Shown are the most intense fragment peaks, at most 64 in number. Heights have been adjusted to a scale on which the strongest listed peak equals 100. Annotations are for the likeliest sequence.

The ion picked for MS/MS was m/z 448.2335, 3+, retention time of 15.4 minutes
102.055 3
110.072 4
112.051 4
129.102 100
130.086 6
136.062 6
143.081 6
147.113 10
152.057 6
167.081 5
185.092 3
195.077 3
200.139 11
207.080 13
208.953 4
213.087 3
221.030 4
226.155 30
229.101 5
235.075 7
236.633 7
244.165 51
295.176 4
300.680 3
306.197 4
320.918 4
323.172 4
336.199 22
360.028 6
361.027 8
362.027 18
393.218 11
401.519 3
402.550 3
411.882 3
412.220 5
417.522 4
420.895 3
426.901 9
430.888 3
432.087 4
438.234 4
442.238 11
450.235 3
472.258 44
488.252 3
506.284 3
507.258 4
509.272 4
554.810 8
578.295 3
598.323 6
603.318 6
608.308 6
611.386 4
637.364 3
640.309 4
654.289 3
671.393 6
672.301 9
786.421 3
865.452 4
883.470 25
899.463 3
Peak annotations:
147.113: y1
244.165: y2
472.258: y4
236.633: y4^2
300.680: y5^2
671.393: y6
336.199: y6^2
786.421: y7
883.470: y8
442.238: y8^2
506.284: y9^2
554.810: y10^2
598.323: y11^2
235.075: b2
672.301: b6
129.102: y1-H2O
130.086: y1-NH3
226.155: y2-H2O
865.452: y8-H2O
654.289: b6-H2O
207.080: a2
426.901: p-CH4SO^3
167.081: int SP-H2O
185.092: int SP
200.139: int AK
213.087: int PD
229.101: int PM
412.220: int KPDA
438.234: int PKPD
509.272: int PKPDA
637.364: int PKPDAK
640.309: int PDAKPM
Suggested sequence: M(+15.99)SPKPDAKPMPK [confident]
Calculated monoisotopic mass: 1341.6785 Da; Mass error: +0.1 ppm; Bond coverage: 10 of 11; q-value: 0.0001; Species: Homo sapiens; Order taken from the database: P9-M10

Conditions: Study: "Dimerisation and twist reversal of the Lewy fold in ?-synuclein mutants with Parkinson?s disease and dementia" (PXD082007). Origin (species): Homo sapiens. Experimental condition: material: brain; extract: sarkosyl-insoluble fraction; method: label-free LC-MS/MS, Q Exactive Plus. Proteolysis: trypsin. Peptides were fragmented with HCD.